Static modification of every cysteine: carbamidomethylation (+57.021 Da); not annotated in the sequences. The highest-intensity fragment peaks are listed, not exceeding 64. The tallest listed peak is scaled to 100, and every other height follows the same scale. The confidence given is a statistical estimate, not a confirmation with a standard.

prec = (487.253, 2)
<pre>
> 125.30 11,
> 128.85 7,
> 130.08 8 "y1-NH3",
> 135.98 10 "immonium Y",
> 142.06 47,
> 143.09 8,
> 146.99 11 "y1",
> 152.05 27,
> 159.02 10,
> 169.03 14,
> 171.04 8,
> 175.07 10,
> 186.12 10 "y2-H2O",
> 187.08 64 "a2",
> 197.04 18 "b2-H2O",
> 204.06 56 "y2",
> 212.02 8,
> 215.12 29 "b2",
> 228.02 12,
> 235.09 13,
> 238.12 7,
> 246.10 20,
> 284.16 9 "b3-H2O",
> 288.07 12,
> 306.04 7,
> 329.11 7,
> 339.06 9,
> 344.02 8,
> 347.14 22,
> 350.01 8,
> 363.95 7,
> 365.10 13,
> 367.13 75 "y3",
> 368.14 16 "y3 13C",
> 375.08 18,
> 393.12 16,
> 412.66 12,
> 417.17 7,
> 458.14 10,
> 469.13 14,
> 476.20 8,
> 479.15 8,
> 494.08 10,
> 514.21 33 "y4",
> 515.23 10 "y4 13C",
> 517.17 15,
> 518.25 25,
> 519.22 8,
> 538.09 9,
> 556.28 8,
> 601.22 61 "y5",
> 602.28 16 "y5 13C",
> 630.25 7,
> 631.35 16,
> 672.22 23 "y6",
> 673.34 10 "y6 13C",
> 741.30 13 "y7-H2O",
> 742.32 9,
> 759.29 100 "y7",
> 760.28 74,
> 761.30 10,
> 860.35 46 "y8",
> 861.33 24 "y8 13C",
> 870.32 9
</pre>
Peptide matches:
1) LTSASFYGK, 99%
Mods: none | Theoretical neutral mass: 972.4916 Da | Share of listed intensity explained: 52% | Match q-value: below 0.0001

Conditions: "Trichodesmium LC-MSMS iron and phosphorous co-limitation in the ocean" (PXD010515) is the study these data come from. Sample organism: Trichodesmium erythraeum IMS101. Sample details: strain: IMS101. Peptides were produced with trypsin as the protease. Mass spectrometer: Orbitrap Fusion. Fragment masses are of low resolution, good to about 0.5 m/z.